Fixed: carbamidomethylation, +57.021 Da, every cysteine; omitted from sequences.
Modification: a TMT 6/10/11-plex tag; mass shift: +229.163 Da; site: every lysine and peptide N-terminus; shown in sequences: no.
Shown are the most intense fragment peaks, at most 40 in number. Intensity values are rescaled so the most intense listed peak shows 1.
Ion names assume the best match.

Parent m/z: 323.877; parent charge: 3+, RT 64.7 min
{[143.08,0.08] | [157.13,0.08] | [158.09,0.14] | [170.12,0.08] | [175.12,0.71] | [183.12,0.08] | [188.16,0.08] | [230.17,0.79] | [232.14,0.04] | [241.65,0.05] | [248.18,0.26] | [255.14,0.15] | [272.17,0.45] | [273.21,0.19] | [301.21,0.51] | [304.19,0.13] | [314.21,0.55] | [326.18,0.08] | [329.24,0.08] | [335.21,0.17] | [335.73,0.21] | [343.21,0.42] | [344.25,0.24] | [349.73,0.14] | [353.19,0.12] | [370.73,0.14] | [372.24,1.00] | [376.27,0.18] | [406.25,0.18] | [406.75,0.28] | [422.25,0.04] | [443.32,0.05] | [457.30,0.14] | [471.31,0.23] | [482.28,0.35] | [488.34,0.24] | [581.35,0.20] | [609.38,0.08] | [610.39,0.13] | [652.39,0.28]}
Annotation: 158.09 (y1-NH3), 175.12 (y1), 230.17 (intact tag), 241.65 (y4-NH3 2+), 255.14 (y2-NH3), 272.17 (y2), 273.21 (a1), 301.21 (b1), 314.21 (b4 2+), 326.18 (y3-NH3), 335.21 (y6 2+), 343.21 (y3), 344.25 (a2), 349.73 (b5 2+), 372.24 (b2), 443.32 (a3), 471.31 (b3), 482.28 (y4-NH3), 581.35 (y5-NH3), 610.39 (b4-NH3), 652.39 (y6-NH3)
Candidates:
1. AAVRAPR (99%)
Formula: C39[13C]4H77N14[15N]O10; Backbone bonds with an ion: 6 of 6; Protein: Hepatoma-derived growth factor-related protein 2 (HDGFL2, Q7Z4V5); Observed mass: 968.609 Da; Residues whose order the peaks leave open: none

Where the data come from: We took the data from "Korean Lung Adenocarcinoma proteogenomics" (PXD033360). The sample analysed here came from Homo sapiens. Digest: trypsin. Spectra were acquired by HCD fragmentation; the instrument was Q Exactive.